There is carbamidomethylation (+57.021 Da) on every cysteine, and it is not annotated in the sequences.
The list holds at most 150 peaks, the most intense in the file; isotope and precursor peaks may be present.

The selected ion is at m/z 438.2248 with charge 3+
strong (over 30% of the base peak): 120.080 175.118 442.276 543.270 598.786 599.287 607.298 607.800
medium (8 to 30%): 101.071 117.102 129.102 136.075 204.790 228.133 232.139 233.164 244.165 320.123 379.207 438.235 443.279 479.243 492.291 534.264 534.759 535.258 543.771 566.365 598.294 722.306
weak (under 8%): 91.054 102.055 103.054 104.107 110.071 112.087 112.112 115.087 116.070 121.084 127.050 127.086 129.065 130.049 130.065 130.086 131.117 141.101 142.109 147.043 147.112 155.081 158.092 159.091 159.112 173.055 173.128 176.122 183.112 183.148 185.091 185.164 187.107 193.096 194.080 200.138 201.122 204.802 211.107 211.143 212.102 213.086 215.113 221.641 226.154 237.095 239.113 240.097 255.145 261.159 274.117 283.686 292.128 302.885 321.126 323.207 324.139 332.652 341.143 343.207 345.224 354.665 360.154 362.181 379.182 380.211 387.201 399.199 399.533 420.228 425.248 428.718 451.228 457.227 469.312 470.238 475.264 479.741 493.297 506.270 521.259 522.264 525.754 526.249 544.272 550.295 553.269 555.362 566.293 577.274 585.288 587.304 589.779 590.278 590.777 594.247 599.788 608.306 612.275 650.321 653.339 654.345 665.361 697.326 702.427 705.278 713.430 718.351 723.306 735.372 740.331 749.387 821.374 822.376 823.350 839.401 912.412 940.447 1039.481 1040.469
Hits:
- VQQTVQDLFGR with a sodium ion in place of a proton (+21.982 Da); the site is not settled [probable]
From protein: Stress-70 protein, mitochondrial (Hspa9, P38647)
Protein positions: 395-405
Protein's organism: Mus musculus
Precursor neutral mass: 1311.653 Da
Peak labels: 101.071 [immonium Q], 112.087 [immonium R-NH3], 120.080 [immonium F], 121.084 [immonium F iso1], 158.092 [y1-NH3], 173.128 [TV-CO internal], 175.118 [y1], 176.122 [y1 iso1], 183.112 [TV-H2O internal], 200.138 [a2], 201.122 [TV internal], 211.107 [b2-NH3], 215.113 [y2-NH3], 228.133 [b2], 232.139 [y2], 233.164 [LF-CO internal], 261.159 [LF internal], 362.181 [y3-NH3], 379.182 [y6++], 379.207 [y3], 380.211 [y3 iso1], 428.718 [y7++], 470.238 [y8-H2O++], 475.264 [y4-NH3], 479.243 [y8++], 479.741 [y8++ iso1], 492.291 [y4], 493.297 [y4 iso1], 534.264 [y9-H2O++], 534.759 [y9-NH3++], 535.258 [y9-NH3++ iso1], 543.270 [y9++], 543.771 [y9++ iso1], 544.272 [y9++ iso2], 598.294 [y10-H2O++], 598.786 [y10-NH3++], 599.287 [y10-NH3++ iso1], 599.788 [y10-NH3++ iso2], 607.298 [y10++], 607.800 [y10++ iso1], 608.306 [y10++ iso2], 612.275 [y5-NH3], 740.331 [y6-NH3], 821.374 [b7], 822.376 [b7 iso1], 839.401 [y7-NH3], 940.447 [y8-NH3]

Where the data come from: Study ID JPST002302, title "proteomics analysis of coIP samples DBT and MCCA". Material from Mus musculus was analysed. Sample details: genotype: wild type; treatment: anti-MCCA antibody pull-down. The peptides result from digestion with trypsin. Precursors were fragmented using HCD; instrument: Q Exactive.